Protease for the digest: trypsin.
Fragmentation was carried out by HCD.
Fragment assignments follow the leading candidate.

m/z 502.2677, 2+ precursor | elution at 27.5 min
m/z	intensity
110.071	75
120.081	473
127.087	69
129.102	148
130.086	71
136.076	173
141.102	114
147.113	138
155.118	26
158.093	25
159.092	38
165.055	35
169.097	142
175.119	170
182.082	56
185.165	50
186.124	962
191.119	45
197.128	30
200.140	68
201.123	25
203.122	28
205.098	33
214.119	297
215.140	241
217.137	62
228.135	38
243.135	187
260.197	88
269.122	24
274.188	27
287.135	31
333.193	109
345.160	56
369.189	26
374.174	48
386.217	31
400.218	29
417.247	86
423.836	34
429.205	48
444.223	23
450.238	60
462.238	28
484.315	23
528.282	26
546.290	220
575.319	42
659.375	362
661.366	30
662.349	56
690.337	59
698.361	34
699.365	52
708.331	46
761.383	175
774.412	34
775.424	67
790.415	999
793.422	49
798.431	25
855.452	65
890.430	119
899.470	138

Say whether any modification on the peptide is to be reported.
None to report.

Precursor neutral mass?
1002.521 Da, obtained as 2 × (m/z − 1.00728).

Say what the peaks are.
790.415 y6
186.124 a2
659.375 y5
214.119 b2
546.290 y4
175.119 y1
417.247 y3
345.160 b3
374.174 int. MIE
287.135 y2-17
400.218 y3-17
528.282 y4-18
158.093 y1-17

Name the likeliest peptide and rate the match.
1) NVMIELER (very strong, 99%)
Further peaks fit a co-eluting peptide: LEADLEWK/2 at m/z 502.26, with y1 147.113, b2 243.135, y2 333.193, y3 462.238, y4 575.319, y6 761.383, y7 890.430